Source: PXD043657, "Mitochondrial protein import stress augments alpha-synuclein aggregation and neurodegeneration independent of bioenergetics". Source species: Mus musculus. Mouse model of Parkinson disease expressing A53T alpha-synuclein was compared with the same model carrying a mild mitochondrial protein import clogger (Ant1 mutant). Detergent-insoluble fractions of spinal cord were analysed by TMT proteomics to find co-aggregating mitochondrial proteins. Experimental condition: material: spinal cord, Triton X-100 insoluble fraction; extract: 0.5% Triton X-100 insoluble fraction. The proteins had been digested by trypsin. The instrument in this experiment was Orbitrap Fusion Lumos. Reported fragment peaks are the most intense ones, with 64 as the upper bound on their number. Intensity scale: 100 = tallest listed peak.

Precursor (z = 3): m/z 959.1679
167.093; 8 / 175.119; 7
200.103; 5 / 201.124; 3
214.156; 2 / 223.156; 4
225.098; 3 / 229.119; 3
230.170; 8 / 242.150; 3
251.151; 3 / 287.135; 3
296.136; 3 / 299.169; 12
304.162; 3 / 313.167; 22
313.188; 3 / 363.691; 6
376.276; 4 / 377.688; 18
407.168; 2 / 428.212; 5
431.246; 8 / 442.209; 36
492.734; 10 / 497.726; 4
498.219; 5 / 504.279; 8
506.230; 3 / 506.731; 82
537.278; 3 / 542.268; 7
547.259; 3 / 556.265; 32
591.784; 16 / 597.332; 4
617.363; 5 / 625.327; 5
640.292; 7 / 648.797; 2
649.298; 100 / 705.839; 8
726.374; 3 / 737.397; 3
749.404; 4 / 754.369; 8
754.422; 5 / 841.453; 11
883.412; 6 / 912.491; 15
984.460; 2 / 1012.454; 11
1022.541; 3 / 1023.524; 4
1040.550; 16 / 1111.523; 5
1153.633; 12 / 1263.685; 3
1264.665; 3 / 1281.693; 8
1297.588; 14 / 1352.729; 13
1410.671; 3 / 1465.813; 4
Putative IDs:
* (+229.16)-SNH(+57.02)EEEVADLLAQIQASHITVER: 0.90
Elemental formula: C119[13C]4H200N35[15N]O43; Calculated mass: 2874.4675 Da; Cleavages seen: 20 of 22; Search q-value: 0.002; Organism: Mus musculus; Measured neutral mass: 2874.482 Da
Explained peaks:
167.093; 8 ? / 175.119; 7 y1
200.103; 5 internal-AQ / 201.124; 3 internal-TV
214.156; 2 internal-QI-CO / 223.156; 4 internal-HI-CO
225.098; 3 internal-SH / 229.119; 3 internal-EV
230.170; 8 tag ion / 242.150; 3 internal-QI
251.151; 3 internal-HI / 287.135; 3 y2-NH3
296.136; 3 internal-ASH / 299.169; 12 ?
304.162; 3 y2 / 313.167; 22 b3 2+
313.188; 3 internal-LAQ / 363.691; 6 ?
376.276; 4 ? / 377.688; 18 b4 2+
407.168; 2 ? / 428.212; 5 ?
431.246; 8 b2 / 442.209; 36 b5 2+
492.734; 10 ? / 497.726; 4 b6-H2O 2+
498.219; 5 b6-NH3 2+ / 504.279; 8 y4
506.230; 3 ? / 506.731; 82 b6 2+
537.278; 3 ? / 542.268; 7 ?
547.259; 3 b7-H2O 2+ / 556.265; 32 b7 2+
591.784; 16 b8 2+ / 597.332; 4 a3
617.363; 5 y5 / 625.327; 5 b3
640.292; 7 b9-H2O 2+ / 648.797; 2 ?
649.298; 100 b9 2+ / 705.839; 8 b10 2+
726.374; 3 a4 / 737.397; 3 y6-NH3
749.404; 4 ? / 754.369; 8 b4
754.422; 5 y6 / 841.453; 11 y7
883.412; 6 b5 / 912.491; 15 y8
984.460; 2 a6 / 1012.454; 11 b6
1022.541; 3 y9-H2O / 1023.524; 4 y9-NH3
1040.550; 16 y9 / 1111.523; 5 b7
1153.633; 12 y10 / 1263.685; 3 y11-H2O
1264.665; 3 y11-NH3 / 1281.693; 8 y11
1297.588; 14 b9 / 1352.729; 13 y12
1410.671; 3 b10 / 1465.813; 4 y13